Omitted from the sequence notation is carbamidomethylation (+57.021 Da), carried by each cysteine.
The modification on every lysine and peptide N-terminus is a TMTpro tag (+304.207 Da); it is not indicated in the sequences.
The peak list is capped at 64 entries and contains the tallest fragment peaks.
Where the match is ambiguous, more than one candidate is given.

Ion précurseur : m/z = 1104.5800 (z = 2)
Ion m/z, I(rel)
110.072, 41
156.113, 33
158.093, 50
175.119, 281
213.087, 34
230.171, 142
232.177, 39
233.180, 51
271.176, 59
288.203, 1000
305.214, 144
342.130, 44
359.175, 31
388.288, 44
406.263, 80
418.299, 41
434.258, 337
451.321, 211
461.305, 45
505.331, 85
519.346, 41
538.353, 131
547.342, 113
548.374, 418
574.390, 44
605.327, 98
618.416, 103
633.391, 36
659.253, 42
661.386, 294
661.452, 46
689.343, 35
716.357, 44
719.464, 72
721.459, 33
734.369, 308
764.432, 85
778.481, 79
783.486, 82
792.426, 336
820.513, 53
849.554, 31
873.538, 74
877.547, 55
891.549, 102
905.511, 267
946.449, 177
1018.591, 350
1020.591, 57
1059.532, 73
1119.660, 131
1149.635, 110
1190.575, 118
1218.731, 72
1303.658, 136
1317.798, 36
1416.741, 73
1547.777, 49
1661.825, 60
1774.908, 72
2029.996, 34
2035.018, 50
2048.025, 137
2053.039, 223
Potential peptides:
1. ELNMIIMLPDETTDLR [0.99]
Modified residues: only the fixed ones
Monoisotopic mass: 2207.1502 Da
Cleavages seen: 12 of 15
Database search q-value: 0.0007
Species: Homo sapiens
Observed mass: 2207.145 Da
Order taken from the database: P9-D10, T12-D14
Matched peaks: 288.203 y(2) | 1018.591 b(6) | 434.258 b(1) | 792.426 b(4) | 734.369 y(6) | 661.386 b(3) | 175.119 y(1) | 905.511 b(5) | 946.449 y(8) | 305.214 tag ion | 1303.658 y(11) | 1190.575 y(10) | 547.342 b(2) | 1149.635 b(7) | 605.327 y(5) | 764.432 a(4) | 406.263 a(1) | 1416.741 y(12) | 1059.532 y(9) | 1774.908 y(15) | 1661.825 y(14) | 271.176 y(2)-NH3 | 158.093 y(1)-NH3 | 1547.777 y(13) | 342.130 internal PDE | 716.357 y(6)-H2O | 659.253 internal PDETTD | 519.346 a(2) | 633.391 a(3) | 213.087 internal PD | 359.175 internal LNM

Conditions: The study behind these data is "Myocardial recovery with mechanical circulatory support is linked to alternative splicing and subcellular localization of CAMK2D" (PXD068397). The sample is from Homo sapiens. Enzyme: trypsin. MS instrument: Q Exactive HF-X. Charge deconvolution was applied to those fragments whose charge was readable.